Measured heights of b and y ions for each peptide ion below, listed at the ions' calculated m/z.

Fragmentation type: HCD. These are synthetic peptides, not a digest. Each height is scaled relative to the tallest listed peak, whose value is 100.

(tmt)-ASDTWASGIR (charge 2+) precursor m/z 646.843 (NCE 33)
175.119 57 y1
301.207 29 b1
503.266 100 b3
604.314 29 b4
790.421 100 y7
861.430 29 b6
992.480 29 y9
1005.484 29 b8
1118.568 14 b9

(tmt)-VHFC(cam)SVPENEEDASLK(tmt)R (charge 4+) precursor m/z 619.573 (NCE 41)
175.119 16 y1
233.652 20 b2++
307.187 7 b3++
329.239 60 b1
387.202 4 b4++
402.269 16 y5++
459.782 3 y6++
466.298 100 b2
524.303 3 y7++
532.377 1 y2
588.825 2 y8++
613.366 15 b3
645.846 3 y9++
710.367 2 y10++
732.493 1 y4
758.894 4 y11++
773.397 4 b4
803.530 6 y5
860.429 2 b5
918.557 3 y6
1047.600 2 y7
1290.685 2 y9

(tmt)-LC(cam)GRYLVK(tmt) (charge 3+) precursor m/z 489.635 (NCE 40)
343.254 27 b1
358.707 30 b4++
376.276 100 y1
440.239 6 b5++
454.300 1 y5++
475.344 73 y2
496.781 9 b6++
503.285 25 b2
546.315 7 b7++
560.306 14 b3
562.826 14 y7++
588.428 33 y3
716.407 2 b4
751.492 24 y4
879.471 1 b5
992.555 2 b6
1091.623 2 b7

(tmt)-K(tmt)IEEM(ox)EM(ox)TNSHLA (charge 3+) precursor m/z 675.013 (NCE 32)
203.139 32 y2
294.218 12 b1++
340.198 55 y3
350.760 15 b2++
415.281 38 b3++
427.230 15 y4
479.802 32 b4++
541.273 18 y5
553.320 22 b5++
587.428 5 b1
617.841 60 b6++
691.359 45 b7++
741.883 28 b8++
798.904 75 b9++
842.420 100 b10++
910.950 5 b11++

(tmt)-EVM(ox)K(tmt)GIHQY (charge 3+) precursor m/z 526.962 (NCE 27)
182.081 3 y1
310.140 15 y2
359.213 1 b1
447.199 16 y3
458.281 1 b2
481.791 2 b4++
510.302 10 b5++
566.844 59 b6++
610.837 1 y8++
635.373 100 b7++
699.402 2 b8++

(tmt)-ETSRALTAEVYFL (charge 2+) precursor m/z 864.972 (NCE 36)
279.170 15 y2
359.213 6 b1
442.234 1 y3
460.260 1 b2
494.785 3 b7++
530.303 6 b8++
594.825 100 b9++
644.359 53 b10++
703.394 2 b4
725.891 38 b11++
799.425 8 b12++
887.515 1 b6
1059.600 2 b8
1188.642 24 b9
1287.711 9 b10
1370.731 2 y12
1450.774 5 b11